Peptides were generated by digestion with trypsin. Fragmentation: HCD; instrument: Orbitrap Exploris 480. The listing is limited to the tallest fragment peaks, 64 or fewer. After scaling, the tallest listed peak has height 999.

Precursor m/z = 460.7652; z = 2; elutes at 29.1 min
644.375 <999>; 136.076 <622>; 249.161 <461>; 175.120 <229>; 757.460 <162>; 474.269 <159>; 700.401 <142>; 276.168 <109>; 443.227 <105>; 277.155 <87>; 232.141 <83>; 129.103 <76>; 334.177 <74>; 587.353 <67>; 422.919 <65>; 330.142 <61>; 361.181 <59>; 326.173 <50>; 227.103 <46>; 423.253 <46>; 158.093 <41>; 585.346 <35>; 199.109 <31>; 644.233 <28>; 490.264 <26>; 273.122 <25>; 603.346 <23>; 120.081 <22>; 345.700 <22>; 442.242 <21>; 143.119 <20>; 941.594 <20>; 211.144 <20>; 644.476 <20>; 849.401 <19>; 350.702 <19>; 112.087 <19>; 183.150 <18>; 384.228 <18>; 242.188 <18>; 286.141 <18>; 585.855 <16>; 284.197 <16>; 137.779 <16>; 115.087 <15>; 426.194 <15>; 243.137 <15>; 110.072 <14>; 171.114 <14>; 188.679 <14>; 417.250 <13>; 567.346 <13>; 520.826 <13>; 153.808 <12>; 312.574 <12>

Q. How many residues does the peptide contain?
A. 8 residues in total.

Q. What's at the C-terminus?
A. R, arginine.

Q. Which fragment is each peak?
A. 175.120 (y1) | 232.141 (y2) | 361.181 (y3) | 474.269 (y4) | 587.353 (y5) | 644.375 (y6) | 757.460 (y7) | 277.155 (b2) | 334.177 (b3) | 158.093 (y1-NH3) | 249.161 (a2) | 143.119 (int LG-CO) | 171.114 (int LG) | 243.137 (int LE) | 284.197 (int LGL) | 112.087 (imm R-NH3) | 136.076 (imm Y)

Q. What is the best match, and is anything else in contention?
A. YLGLLEGR, probability 0.99